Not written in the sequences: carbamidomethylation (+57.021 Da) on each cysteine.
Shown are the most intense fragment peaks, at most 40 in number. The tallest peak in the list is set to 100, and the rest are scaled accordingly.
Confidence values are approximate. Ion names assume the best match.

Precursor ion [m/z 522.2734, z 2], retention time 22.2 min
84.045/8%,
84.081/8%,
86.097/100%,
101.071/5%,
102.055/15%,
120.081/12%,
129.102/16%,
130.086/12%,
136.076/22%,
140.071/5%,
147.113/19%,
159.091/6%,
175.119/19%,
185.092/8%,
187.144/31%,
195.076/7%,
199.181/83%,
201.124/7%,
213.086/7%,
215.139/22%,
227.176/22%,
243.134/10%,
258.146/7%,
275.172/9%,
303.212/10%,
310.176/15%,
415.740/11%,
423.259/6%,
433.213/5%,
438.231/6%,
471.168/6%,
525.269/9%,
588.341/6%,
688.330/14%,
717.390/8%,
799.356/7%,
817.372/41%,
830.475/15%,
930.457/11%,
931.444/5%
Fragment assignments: {"84.045": "imm. E-H2O", "84.081": "imm. K-NH3", "86.097": "imm. L/I", "101.071": "imm. Q", "102.055": "imm. E", "129.102": "y1-H2O+", "130.086": "y1-NH3+", "136.076": "imm. Y", "147.113": "y1+", "199.181": "a2+", "215.139": "int(IE-CO)", "227.176": "b2+", "243.134": "int(IE)", "258.146": "y2-NH3+", "275.172": "y2+", "438.231": "y3+", "525.269": "y4+", "688.330": "y5+", "799.356": "y6-H2O+", "817.372": "y6+", "930.457": "y7+"}
Best hit: IIEYSYQK, probability 99%
Elemental formula: C49H74N10O15
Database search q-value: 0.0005

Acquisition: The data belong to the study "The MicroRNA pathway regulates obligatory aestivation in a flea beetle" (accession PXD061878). Material from Psylliodes chrysocephalus was analysed. Experimental condition: material: whole body, adult females (pool of 4). For digestion, trypsin was used. The mass spectrometer used was Q Exactive, with HCD as the fragmentation method.